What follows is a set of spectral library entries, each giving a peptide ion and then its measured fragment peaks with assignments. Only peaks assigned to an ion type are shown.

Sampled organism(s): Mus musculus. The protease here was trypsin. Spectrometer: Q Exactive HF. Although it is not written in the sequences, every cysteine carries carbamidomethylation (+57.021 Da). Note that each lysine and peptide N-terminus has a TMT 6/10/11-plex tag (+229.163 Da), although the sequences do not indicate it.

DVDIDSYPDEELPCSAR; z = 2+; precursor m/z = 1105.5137
559.29 = 1.00 [b3] | 345.20 = 0.68 [b1] | 230.17 = 0.51 [intact tag]
787.41 = 0.50 [b5] | 961.44 = 0.34 [y8] | 590.27 = 0.25 [y5]
175.12 = 0.23 [y1] | 573.25 = 0.23 [y5-NH3] | 703.36 = 0.23 [y6]
874.44 = 0.22 [b6] | 1173.52 = 0.18 [y10] | 258.09 = 0.17 [int PC]
444.27 = 0.17 [b2] | 416.27 = 0.16 [a2] | 1424.62 = 0.16 [y12 13C]
1423.62 = 0.15 [y12] | 471.17 = 0.14 [int PDEE] | 856.43 = 0.12 [b6-H2O]
1037.50 = 0.11 [b7] | 1009.51 = 0.10 [a7] | 342.13 = 0.10 [int PDE]
672.38 = 0.10 [b4] | 832.40 = 0.10 [y7] | 213.09 = 0.09 [int PD]
230.10 = 0.08 [int PC-CO] | 136.08 = 0.08 [Imm-Y] | 345.12 = 0.07 [int PCS]
1019.49 = 0.07 [b7-H2O] | 246.16 = 0.06 [y2]
Conf.: 99%

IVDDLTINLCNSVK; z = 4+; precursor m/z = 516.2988
376.28 = 1.00 [y1] | 672.38 = 0.85 [b4] | 230.17 = 0.51 [intact tag]
475.35 = 0.26 [y2] | 785.46 = 0.17 [b5] | 557.35 = 0.16 [b3]
187.14 = 0.15 [int LT-CO] | 868.50 = 0.15 [b6-H2O] | 343.25 = 0.14 [b1]
562.38 = 0.14 [y3] | 228.13 = 0.12 [int IN] | 200.14 = 0.11 [int IN-CO]
886.51 = 0.10 [b6] | 442.32 = 0.09 [b2] | 315.26 = 0.09 [a1]
676.42 = 0.09 [y4] | 836.45 = 0.07 [y5] | 133.04 = 0.06 [Imm-C(cam)]
215.14 = 0.06 [int LT] | 329.18 = 0.03 [int TIN] | 388.17 = 0.03 [int NLC]
Conf.: 99%

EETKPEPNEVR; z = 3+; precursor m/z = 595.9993
230.17 = 1.00 [intact tag] | 274.19 = 0.94 [y2] | 175.12 = 0.89 [y1]
614.33 = 0.82 [y5] | 586.83 = 0.68 [b6^2+] | 840.42 = 0.47 [y7]
473.79 = 0.41 [b4^2+] | 488.26 = 0.26 [b2] | 692.38 = 0.26 [b8^2+]
212.10 = 0.25 [int PN] | 341.15 = 0.25 [int EPN] | 359.21 = 0.24 [b1]
158.09 = 0.21 [y1-NH3] | 589.30 = 0.20 [b3] | 331.22 = 0.19 [a1]
756.90 = 0.15 [b9^2+] | 460.26 = 0.13 [a2] | 227.10 = 0.11 [int PE]
112.09 = 0.11 [Imm-R-NH3] | 257.16 = 0.11 [y2-NH3] | 102.06 = 0.10 [Imm-E]
714.39 = 0.09 [y10^2+]
Conf.: 99%

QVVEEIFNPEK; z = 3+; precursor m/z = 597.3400
814.45 = 1.00 [b5] | 120.08 = 0.90 [Imm-F] | 602.37 = 0.74 [y3]
376.28 = 0.59 [y1] | 685.41 = 0.56 [b4] | 230.17 = 0.50 [intact tag]
457.30 = 0.41 [b2] | 556.37 = 0.39 [b3] | 505.32 = 0.30 [y2]
358.23 = 0.30 [b1] | 487.31 = 0.27 [y2-H2O] | 786.46 = 0.20 [a5]
301.69 = 0.19 [y3^2+] | 927.54 = 0.19 [b6] | 102.06 = 0.18 [Imm-E]
716.42 = 0.11 [y4] | 429.30 = 0.09 [a2] | 657.42 = 0.08 [a4]
330.23 = 0.08 [a1] | 899.55 = 0.06 [a6] | 259.09 = 0.06 [int EE]
241.08 = 0.05 [int EE-H2O] | 591.33 = 0.05 [precursor-H2O^3+] | 292.68 = 0.04 [y3-H2O^2+]
Conf.: 90%

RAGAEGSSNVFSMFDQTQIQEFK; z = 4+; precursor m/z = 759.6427
530.27 = 1.00 [b9^2+] | 120.08 = 0.96 [Imm-F] | 523.35 = 0.73 [y2]
376.28 = 0.69 [y1] | 579.81 = 0.65 [b10^2+] | 696.86 = 0.55 [b12^2+]
230.17 = 0.48 [intact tag] | 687.85 = 0.46 [b12-H2O^2+] | 780.45 = 0.41 [y4]
652.39 = 0.40 [y3] | 653.34 = 0.37 [b11^2+] | 1059.54 = 0.23 [b9]
104.05 = 0.21 [Imm-M] | 101.07 = 0.20 [Imm-Q] | 893.53 = 0.20 [y5]
893.43 = 0.19 [b15^2+] | 763.43 = 0.17 [y4-NH3] | 230.11 = 0.16 [int QT]
1130.61 = 0.15 [a10] | 212.10 = 0.13 [int QT-H2O] | 753.37 = 0.11 [b13-H2O^2+]
235.11 = 0.10 [int FS] | 473.25 = 0.09 [b8^2+] | 1031.55 = 0.09 [a9]
263.10 = 0.09 [int FD] | 1158.61 = 0.09 [b10] | 634.38 = 0.08 [y3-H2O]
244.09 = 0.08 [int DQ] | 381.72 = 0.07 [y4-H2O^2+]
Conf.: 99%

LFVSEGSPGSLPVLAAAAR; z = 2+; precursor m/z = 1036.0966
230.17 = 1.00 [intact tag] | 343.25 = 0.58 [b1] | 490.32 = 0.54 [b2]
315.26 = 0.31 [a1] | 1122.67 = 0.24 [y12] | 175.12 = 0.22 [y1]
589.39 = 0.21 [b3] | 949.52 = 0.19 [b7] | 1266.72 = 0.19 [y14]
1482.79 = 0.18 [y16] | 768.47 = 0.15 [y8] | 462.33 = 0.14 [a2]
676.43 = 0.12 [b4] | 805.47 = 0.11 [b5] | 862.49 = 0.11 [b6]
1728.93 = 0.10 [y18] | 169.13 = 0.10 [int PV-CO] | 310.21 = 0.10 [int LPV]
197.13 = 0.09 [int PV] | 1581.86 = 0.09 [y17] | 561.40 = 0.09 [a3]
921.53 = 0.08 [a7] | 120.08 = 0.07 [Imm-F] | 1395.76 = 0.07 [y15]
381.25 = 0.06 [int PVLA] | 224.10 = 0.06 [int GSP-H2O] | 242.11 = 0.06 [int GSP]
1190.63 = 0.06 [b10] | 459.27 = 0.05 [y5] | 158.09 = 0.05 [y1-NH3]
1303.71 = 0.05 [b11] | 452.29 = 0.05 [int PVLAA] | 523.32 = 0.05 [int PVLAAA]
Conf.: 99%